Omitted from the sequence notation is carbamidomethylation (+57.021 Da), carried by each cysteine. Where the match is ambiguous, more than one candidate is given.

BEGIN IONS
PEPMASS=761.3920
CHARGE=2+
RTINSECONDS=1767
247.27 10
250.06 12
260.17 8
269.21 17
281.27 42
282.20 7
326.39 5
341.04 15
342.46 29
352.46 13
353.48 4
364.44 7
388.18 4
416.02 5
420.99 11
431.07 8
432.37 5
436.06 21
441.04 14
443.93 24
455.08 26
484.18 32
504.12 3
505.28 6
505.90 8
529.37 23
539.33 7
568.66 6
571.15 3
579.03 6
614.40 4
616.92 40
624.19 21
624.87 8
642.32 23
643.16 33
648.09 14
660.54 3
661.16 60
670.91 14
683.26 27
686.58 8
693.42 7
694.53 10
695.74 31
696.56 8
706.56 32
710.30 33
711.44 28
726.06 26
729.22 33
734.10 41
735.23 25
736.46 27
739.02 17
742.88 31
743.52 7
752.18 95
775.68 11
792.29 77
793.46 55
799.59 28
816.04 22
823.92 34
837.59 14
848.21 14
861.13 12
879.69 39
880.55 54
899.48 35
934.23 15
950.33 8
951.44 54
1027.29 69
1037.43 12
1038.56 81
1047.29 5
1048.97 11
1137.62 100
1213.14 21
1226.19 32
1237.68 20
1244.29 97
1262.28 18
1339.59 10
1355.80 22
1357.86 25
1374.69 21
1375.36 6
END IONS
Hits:
- GITLVSASSN[Deamidated]DSELK, 0.90
Mods: deamidation on N10
Formula: C63H108N16O27
Monoisotopic mass: 1520.7570 Da
Precursor mass error: +8.2 ppm
Matched intensity: 27%
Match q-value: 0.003
Protein match: Large ribosomal subunit protein uL18 (rplR, A0A1F2PM62)
Explained peaks: 260.17 [y2 +LK], 706.56 [y6], 793.46 [y7 +S], 880.55 [y8 +S], 441.04 [y8(2+)], 951.44 [y9 +A], 1038.56 [y10 +S], 1137.62 [y11 +V], 484.18 [b5], 642.32 [b7 +SA], 1357.86 [b14-H2O], 614.40 [a7], 752.18 [p-H2O(2+)]

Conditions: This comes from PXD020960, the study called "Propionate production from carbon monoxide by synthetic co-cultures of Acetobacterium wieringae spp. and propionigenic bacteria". The study covers Acetobacterium wieringae and Anaerotignum neopropionicum DSM 3847. Sample conditions: strain: Acetobacterium wieringae strain JM + Anaerotignum neopropionicum DSM 3847; material: cell pellet; treatment: carbon monoxide with 20 mM acetate; medium: basal medium with 1 mM formate, 0.1 g/L yeast extract, 20 mM acetate, CO/N2/CO2 (50:30:20) headspace; time: day 15; extract: SDS lysate, in-gel trypsin digest; fraction: gel slice 4. Peptides were generated by digestion with trypsin. Instrument and fragmentation method: LTQ Orbitrap, CID. Low-resolution MS/MS; allow 0.5 m/z on fragment masses.